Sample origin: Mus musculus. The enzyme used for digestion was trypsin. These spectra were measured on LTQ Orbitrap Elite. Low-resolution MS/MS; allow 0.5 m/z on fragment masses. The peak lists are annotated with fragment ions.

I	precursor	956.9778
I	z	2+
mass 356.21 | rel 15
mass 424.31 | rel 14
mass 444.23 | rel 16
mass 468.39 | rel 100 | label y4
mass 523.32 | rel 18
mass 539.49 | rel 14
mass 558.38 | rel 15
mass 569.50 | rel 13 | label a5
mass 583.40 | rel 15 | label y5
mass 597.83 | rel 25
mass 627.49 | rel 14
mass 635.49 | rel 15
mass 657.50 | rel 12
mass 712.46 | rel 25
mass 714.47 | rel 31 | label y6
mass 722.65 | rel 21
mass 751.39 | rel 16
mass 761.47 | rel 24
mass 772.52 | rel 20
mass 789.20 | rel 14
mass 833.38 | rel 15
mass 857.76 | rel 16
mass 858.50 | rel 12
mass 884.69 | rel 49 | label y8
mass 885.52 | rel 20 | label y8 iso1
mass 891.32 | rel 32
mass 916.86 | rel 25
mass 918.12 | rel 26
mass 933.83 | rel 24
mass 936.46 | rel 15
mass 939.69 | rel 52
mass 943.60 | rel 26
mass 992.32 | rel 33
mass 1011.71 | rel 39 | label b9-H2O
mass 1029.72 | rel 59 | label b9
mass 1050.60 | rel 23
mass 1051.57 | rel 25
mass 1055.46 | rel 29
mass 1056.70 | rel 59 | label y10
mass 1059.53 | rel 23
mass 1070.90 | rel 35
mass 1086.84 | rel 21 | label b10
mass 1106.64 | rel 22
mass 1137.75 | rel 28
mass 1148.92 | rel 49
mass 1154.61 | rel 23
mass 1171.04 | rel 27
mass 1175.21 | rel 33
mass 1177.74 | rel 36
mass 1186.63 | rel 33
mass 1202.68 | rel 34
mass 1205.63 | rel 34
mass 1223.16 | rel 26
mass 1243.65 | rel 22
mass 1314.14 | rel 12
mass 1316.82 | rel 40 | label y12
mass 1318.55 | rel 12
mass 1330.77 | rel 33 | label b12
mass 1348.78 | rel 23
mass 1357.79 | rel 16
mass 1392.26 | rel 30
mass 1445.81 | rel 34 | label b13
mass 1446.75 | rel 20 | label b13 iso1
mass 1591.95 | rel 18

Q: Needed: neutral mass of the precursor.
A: 1911.941 Da [(m/z − 1.00728) × 2].

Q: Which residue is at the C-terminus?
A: Lysine [K].

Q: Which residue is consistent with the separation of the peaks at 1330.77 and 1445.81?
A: The observed gap, 115.04, agrees with the residue mass of aspartate (D), 115.03.

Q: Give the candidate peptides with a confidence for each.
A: LIELQMETAGLMDPESK(+8.01)
Match probability: 99%

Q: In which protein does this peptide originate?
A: Microtubule-actin cross-linking factor 1, isoforms 1/2/3/4 (Macf1, Q9QXZ0), residues 2449 to 2465.

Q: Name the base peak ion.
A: The ion observed at m/z 468.39 is y4. It represents the last 4 residues (PESK), charge 1+.

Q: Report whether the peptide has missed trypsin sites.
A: The peptide contains none.